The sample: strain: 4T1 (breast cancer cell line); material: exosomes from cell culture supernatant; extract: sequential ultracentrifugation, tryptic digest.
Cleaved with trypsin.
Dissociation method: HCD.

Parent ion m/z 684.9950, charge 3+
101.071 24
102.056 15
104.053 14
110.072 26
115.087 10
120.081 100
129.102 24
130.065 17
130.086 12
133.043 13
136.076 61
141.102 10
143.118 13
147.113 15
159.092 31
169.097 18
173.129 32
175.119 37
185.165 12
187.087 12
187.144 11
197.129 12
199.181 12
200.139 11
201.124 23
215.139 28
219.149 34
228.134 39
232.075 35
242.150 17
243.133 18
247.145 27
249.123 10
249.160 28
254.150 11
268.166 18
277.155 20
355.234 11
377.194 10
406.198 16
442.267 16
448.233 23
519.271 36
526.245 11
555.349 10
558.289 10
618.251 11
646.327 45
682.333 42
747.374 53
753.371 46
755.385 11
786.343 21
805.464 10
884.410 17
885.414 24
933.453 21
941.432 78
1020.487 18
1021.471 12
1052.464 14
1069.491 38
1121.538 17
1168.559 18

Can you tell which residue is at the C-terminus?
R, that is, arginine.

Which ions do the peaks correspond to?
101.07 immonium Q
104.05 immonium M
133.04 immonium C(cam)
136.08 immonium Y
175.12 y1
232.08 b2
268.17 int PAV
377.19 y3
448.23 y4
519.27 y5
618.25 b6
682.33 y6
753.37 y7
786.34 b8
884.41 y8
885.41 b9
941.43 y9
1052.46 y10-NH3
1069.49 y10
1168.56 y11

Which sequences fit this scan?
AC(+57.02)LDASPAVVQGMAYAAAMR (confidence 99%)

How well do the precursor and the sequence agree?
theoretical_mz=684.9936; error=+2.0 ppm.

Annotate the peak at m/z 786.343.
m/z 786.343 is identified as b8, representing the first 8 residues (ACLDASPA), charge 1+.

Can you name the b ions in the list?
b2, b6, b8 and b9.

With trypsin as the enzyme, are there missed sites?
There are none.